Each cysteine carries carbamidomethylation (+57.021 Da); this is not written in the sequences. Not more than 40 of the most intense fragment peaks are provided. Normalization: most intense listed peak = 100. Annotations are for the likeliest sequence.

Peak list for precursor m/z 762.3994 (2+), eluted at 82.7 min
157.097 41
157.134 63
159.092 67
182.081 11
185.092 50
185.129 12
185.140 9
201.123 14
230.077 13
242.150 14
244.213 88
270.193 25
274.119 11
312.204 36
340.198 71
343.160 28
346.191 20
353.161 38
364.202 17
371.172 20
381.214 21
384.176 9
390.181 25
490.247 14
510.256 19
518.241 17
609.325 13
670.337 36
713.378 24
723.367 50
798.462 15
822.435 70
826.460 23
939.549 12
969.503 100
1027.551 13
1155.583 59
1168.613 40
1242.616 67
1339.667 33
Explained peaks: 381.214 is y3 +SFK, 510.256 is y4 +E, 609.325 is y5 +V, 723.367 is y6 +N, 822.435 is y7 +V, 969.503 is y8 +F, 1155.583 is y9 +W, 1242.616 is y10 +S, 1339.667 is y11 +P, 670.337 is y11^2+, 185.129 is b2 +AI, 157.134 is a2, 157.097 is internal PS-CO, 185.092 is internal PS, 274.119 is internal SW, 343.160 is internal NVE, 353.161 is internal PSW-H2O, 371.172 is internal PSW, 518.241 is internal PSWF, 159.092 is imm(W)
Candidates, best first:
* AIPSWFVNVESFK - confident, 99%
PTMs: none | Formula: C74H106N16O19 | Monoisotopic mass: 1522.7820 Da | Precursor error: +1.5 ppm | Matched intensity: 63% | Cleavages seen: 9 of 12 | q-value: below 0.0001 | Neutral mass: 1522.784 Da | Residues whose order the peaks leave open: A1-I2, S11-K13

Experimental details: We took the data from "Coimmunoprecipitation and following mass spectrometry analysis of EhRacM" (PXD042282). The sample was obtained from Entamoeba histolytica HM-1:IMSS. Experimental condition: strain: HM-1:IMSS; material: trophozoites; genotype: HA-EhRacM overexpression; treatment: DSP crosslinking; medium: BIS medium; extract: anti-HA co-immunoprecipitation eluate. The protease here was trypsin. The experiment used Orbitrap Fusion Lumos as its mass spectrometer.